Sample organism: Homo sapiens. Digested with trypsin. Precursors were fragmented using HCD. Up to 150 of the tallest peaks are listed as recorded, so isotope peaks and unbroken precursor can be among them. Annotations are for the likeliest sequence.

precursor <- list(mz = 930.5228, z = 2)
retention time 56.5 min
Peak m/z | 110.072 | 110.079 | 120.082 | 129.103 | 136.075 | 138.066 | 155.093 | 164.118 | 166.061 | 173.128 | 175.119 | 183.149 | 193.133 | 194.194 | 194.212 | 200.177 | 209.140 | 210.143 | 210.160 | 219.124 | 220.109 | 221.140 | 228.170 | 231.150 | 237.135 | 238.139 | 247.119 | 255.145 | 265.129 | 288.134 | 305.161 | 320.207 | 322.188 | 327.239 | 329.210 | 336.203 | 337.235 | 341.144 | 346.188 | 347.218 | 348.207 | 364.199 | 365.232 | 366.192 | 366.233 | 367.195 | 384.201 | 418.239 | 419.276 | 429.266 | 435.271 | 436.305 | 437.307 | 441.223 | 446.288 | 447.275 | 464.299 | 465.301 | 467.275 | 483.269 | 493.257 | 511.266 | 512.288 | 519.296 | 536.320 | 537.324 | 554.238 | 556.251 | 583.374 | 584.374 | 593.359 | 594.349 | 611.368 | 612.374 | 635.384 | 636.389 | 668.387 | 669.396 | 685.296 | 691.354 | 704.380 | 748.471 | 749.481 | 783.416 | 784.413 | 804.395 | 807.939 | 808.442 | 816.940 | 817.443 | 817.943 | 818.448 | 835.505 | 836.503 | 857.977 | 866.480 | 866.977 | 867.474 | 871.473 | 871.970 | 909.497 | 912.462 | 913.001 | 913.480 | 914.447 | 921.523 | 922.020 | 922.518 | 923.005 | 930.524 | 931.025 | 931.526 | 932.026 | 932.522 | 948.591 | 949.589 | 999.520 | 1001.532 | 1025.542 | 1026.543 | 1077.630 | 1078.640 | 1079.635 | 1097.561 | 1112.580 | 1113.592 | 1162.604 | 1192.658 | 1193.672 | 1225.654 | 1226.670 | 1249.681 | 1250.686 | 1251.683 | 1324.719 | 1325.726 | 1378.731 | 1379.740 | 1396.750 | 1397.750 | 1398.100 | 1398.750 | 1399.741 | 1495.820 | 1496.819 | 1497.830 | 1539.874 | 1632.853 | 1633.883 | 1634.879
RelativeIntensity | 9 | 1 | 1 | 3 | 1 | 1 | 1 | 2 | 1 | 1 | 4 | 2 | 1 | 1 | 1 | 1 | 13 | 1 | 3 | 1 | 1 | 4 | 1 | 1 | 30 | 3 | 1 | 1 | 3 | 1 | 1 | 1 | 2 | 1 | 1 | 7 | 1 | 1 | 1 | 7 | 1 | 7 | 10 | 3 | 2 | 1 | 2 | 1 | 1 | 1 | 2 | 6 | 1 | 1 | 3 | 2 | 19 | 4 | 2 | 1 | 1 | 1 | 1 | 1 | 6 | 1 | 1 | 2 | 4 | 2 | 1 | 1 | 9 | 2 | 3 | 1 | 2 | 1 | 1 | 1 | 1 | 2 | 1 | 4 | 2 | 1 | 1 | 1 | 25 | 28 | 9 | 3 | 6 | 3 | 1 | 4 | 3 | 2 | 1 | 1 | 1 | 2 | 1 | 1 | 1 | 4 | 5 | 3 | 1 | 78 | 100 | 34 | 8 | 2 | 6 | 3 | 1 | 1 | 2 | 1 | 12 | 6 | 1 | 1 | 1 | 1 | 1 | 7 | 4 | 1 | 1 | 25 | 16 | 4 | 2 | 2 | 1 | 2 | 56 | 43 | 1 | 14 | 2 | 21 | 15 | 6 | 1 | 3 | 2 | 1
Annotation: y(1)+ = 175.119, y(2)+ = 322.188, y(3)+ = 435.271, y(4)+ = 536.320, y(5)+ = 635.384, y(6)+ = 748.471, y(7)+ = 835.505, y(8)+ = 948.591, y(9)+ = 1077.630, y(10)+ = 1192.658, y(11)+ = 1249.681, y(12)+ = 1396.750, y(13)+ = 1495.820, y(14)++ = 816.940, y(15)++ = 866.480, b(2)+ = 228.170, b(3)+ = 365.232, b(4)+ = 464.299, b(5)+ = 611.368, b(6)+ = 668.387, b(7)+ = 783.416, b(8)+ = 912.462, b(9)+ = 1025.542, b(10)+ = 1112.580, b(11)+ = 1225.654, b(12)+ = 1324.719, y(2)-NH3+ = 305.161, y(3)-NH3+ = 418.239, y(4)-NH3+ = 519.296, y(12)-H2O+ = 1378.731, y(14)-H2O++ = 807.939, b(2)-H2O+ = 210.160, b(3)-H2O+ = 347.218, b(3)-NH3+ = 348.207, b(4)-H2O+ = 446.288, b(4)-NH3+ = 447.275, b(5)-H2O+ = 593.359, b(13)-H2O++ = 704.380, a(2)+ = 200.177, a(3)+ = 337.235, a(4)+ = 436.305, a(5)+ = 583.374, prec-H2O++ = 921.523, prec-NH3++ = 922.020, prec++ = 930.524, int VH-CO = 209.140, int VH = 237.135, int VHV = 336.203, int HVF = 384.201, int HVFG = 441.223, int VHVF = 483.269, immonium H = 110.072, immonium F = 120.082, int VH-CO M+1 = 210.143, int VH M+1 = 238.139, b(3)+ M+1 = 366.233, a(4)+ M+1 = 437.307, b(4)+ M+1 = 465.301, y(4)+ M+1 = 537.324, a(5)+ M+1 = 584.374, b(5)+ M+1 = 612.374, y(5)+ M+1 = 636.389, b(6)+ M+1 = 669.396, b(7)+ M+1 = 784.413, y(14)-H2O++ M+1 = 808.442, y(14)++ M+1 = 817.443, y(14)++ M+2 = 817.943, y(14)++ M+3 = 818.448, y(7)+ M+1 = 836.503, y(15)++ M+1 = 866.977, y(15)++ M+2 = 867.474, prec-NH3++ M+1 = 922.518, prec++ M+1 = 931.025, prec++ M+2 = 931.526, prec++ M+3 = 932.026, y(8)+ M+1 = 949.589, b(9)+ M+1 = 1026.543, y(9)+ M+1 = 1078.640, y(9)+ M+2 = 1079.635, b(10)+ M+1 = 1113.592, y(11)+ M+1 = 1250.686, y(11)+ M+2 = 1251.683, b(12)+ M+1 = 1325.726, y(12)+ M+1 = 1397.750, y(12)+ M+2 = 1398.750, y(13)+ M+1 = 1496.819, y(13)+ M+2 = 1497.830
Peptide: KVHVFGDELSLVTLFR 99%
PTMs: none
Matched intensity: 91%
Cleavages seen: 15 of 15
Organism: Homo sapiens
Order not shown by the fragments: none